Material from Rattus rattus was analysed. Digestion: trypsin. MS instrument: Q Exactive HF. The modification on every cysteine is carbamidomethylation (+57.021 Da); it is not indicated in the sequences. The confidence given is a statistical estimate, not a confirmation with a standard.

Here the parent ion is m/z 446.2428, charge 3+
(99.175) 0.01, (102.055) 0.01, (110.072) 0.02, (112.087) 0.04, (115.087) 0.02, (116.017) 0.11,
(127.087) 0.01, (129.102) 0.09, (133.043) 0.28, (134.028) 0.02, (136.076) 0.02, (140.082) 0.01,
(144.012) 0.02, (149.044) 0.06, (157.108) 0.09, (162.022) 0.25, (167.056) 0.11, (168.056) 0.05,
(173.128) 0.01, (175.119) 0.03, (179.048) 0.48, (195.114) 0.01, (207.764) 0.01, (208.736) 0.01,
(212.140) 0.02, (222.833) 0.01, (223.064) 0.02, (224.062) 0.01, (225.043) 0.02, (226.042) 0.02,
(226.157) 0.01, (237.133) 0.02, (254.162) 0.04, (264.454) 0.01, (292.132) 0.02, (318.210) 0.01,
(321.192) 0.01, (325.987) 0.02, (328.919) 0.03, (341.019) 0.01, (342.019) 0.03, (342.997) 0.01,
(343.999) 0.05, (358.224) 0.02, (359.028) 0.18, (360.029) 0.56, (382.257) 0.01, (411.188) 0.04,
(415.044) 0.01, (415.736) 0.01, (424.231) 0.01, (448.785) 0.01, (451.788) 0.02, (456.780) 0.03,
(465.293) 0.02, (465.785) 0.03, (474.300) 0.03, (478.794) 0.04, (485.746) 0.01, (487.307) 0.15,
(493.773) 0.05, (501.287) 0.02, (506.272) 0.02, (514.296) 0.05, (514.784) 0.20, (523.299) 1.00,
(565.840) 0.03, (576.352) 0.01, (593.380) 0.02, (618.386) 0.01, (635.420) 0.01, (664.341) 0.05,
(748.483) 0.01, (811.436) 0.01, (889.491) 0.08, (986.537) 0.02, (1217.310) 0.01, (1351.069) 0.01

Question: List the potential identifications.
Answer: RPKPRPPTDIC
Est. probability: 99%
Alternatives: none

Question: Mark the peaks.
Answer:
y1 179.048
y2 292.132
b2 254.162
b3 382.257
b5²⁺ 318.210
b8²⁺ 465.785
b9²⁺ 523.299
b2-NH3 237.133
b5-NH3 618.386
b6-NH3²⁺ 358.224
b8-H2O²⁺ 456.780
b9-H2O²⁺ 514.296
b9-NH3²⁺ 514.784
internal PPTD 411.188
internal PRPPTD 664.341
imm. R-NH3 112.087
imm. C(cam) 133.043

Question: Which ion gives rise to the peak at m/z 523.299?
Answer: m/z 523.299 is labelled b9²⁺, which refers to the first 9 residues (RPKPRPPTD), charge 2+.

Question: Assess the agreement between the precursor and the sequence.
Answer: The m/z calculates to 446.2433, so the error is -1.2 ppm.

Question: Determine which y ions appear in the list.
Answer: y1 and y2.

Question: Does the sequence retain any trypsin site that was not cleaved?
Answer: None were missed.